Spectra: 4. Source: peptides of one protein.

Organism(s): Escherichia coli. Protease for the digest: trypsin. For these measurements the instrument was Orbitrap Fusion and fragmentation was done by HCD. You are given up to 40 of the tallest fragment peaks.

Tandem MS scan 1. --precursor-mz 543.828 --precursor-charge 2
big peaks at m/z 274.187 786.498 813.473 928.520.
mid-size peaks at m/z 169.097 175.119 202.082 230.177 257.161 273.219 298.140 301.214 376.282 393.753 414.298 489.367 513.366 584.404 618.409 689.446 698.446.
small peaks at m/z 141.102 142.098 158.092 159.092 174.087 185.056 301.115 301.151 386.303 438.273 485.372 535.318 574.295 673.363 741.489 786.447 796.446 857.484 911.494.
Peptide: [TMT6plex]-AIVANDVR
Posterior probability: 99%
Alternative assignments: none
Explained peaks: y1 (175.119), y2 (274.187), y5 (574.295), y6 (673.363), y7 (786.447), b2 (414.298), b3 (513.366), b4 (584.404), b5 (698.446), b6 (813.473), y1-17 (158.092), y2-17 (257.161), b6-17 (796.446), a2 (386.303), a3 (485.372), prec-17^2 (535.318), internal-AND (301.115)

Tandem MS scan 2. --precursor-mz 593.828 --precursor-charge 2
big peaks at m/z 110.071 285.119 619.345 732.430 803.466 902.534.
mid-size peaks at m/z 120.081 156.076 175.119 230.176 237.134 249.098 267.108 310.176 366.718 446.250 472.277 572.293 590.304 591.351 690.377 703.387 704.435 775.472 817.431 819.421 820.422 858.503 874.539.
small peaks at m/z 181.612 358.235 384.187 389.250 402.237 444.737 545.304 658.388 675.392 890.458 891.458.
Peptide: [TMT6plex]-GANFIAVHE
Posterior probability: 99%
Alternative assignments: none
Explained peaks: y2 (285.119), y3 (384.187), b2 (358.235), b3 (472.277), b4 (619.345), b5 (732.430), b6 (803.466), b7 (902.534), y2-18 (267.108), a4 (591.351), a5 (704.435), a6 (775.472), a7 (874.539), internal-VH (237.134), imm. H (110.071), imm. F (120.081)

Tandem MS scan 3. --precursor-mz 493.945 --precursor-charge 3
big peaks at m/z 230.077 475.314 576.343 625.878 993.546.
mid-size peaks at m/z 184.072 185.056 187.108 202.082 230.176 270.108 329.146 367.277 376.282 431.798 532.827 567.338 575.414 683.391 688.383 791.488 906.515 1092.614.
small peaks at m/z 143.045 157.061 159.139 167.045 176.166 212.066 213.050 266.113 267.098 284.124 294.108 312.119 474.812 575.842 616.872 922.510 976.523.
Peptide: NDVSDSEK[TMT6plex]K[TMT6plex]
Posterior probability: 99%
Alternative assignments: none
Explained peaks: y1 (376.282), y2^2 (367.277), y3^2 (431.798), y4^2 (475.314), y5^2 (532.827), y6^2 (576.343), y7^2 (625.878), y8^2 (683.391), b2 (230.077), b3 (329.146), y6-18^2 (567.338), y7-18^2 (616.872), b2-18 (212.066), b2-17 (213.050), b3-17 (312.119), a2 (202.082)

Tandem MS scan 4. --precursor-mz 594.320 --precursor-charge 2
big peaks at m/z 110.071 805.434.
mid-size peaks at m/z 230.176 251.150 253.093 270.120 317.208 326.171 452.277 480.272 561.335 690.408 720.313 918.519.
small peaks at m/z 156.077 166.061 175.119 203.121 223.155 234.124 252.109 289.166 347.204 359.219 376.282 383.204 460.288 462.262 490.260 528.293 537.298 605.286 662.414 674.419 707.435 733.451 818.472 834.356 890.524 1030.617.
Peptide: [TMT6plex]-SYPLDIHN
Posterior probability: 99%
Alternative assignments: none
Explained peaks: y2 (270.120), y3 (383.204), b1 (317.208), b2 (480.272), b4 (690.408), b5 (805.434), b6 (918.519), b7^2 (528.293), y2-18 (252.109), y2-17 (253.093), b2-18 (462.262), a2 (452.277), a4 (662.414), a6 (890.524), internal-IH-28 (223.155), internal-IH (251.150), internal-PLD (326.171), imm. H (110.071)

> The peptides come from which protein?
DNA protection during starvation protein (dps, P0ABT3).

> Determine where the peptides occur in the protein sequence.
NDVSDSEKK (19-27), GANFIAVHE (56-64), SYPLDIHN (106-113), AIVANDVR (126-133).

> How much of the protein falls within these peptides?
34 of the 167 residues, or 20%.